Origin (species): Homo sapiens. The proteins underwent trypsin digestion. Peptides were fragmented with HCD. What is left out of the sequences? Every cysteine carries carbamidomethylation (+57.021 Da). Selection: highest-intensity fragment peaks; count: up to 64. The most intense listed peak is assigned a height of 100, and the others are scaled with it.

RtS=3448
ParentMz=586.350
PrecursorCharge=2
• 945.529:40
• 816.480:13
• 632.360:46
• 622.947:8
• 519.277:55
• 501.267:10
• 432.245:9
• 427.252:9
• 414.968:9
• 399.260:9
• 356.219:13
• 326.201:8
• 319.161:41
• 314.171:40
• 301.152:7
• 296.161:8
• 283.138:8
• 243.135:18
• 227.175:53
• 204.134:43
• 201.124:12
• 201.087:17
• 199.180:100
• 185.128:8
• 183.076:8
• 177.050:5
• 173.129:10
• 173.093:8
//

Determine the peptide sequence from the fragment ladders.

Charge 2+ and m/z 586.350 put the neutral mass of the precursor at 1170.685 Da.

We read the y series from the C-terminus, starting from water plus a proton (19.018):
y2 204.134: +185.116 = a gap that fits G + K (order open)
y3 319.161: +115.027 = D
y4 432.245: +113.084 = L/I
y5 519.277: +87.032 = S
y6 632.360: +113.083 = L/I
y8 816.480: +184.120 = a gap that fits A + L/I (order open)
y9 945.529: +129.049 = E
MH+ - last y ion: 226.16 = possibly L/I + L/I

b series (read from the N-terminus; start 1.007, a proton):
b2 227.175: +226.168 = possibly L/I + L/I
b3 356.219: +129.044 = E
b4 427.252: +71.033 = A

b 427.252 plus y 632.360 differs from the neutral mass plus two protons by 113.09 = L/I

Result: {226.168}EALLSLD{185.116}, incomplete where a mass is shown. I and L are not distinguished.

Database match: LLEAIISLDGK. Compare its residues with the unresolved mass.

Gap 226.168 -> LL (226.168)
Gap 185.116 -> GK (185.116)
Peptide mass: 1170.686 Da (calculated).

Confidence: 99%
Labelled peaks: 204.13 y2+, 319.16 y3+, 432.25 y4+, 519.28 y5+, 632.36 y6+, 816.48 y8+, 945.53 y9+, 227.18 b2+, 356.22 b3+, 427.25 b4+, 301.15 y3-H2O+, 501.27 y5-H2O+, 199.18 a2+, 399.26 a4+, 173.09 int(EA-CO), 173.13 int(IS-CO), 183.08 int(EA-H2O), 185.13 int(AI), 201.09 int(EA), 201.12 int(IS), 243.14 int(LE), 296.16 int(LEA-H2O), 314.17 int(LEA)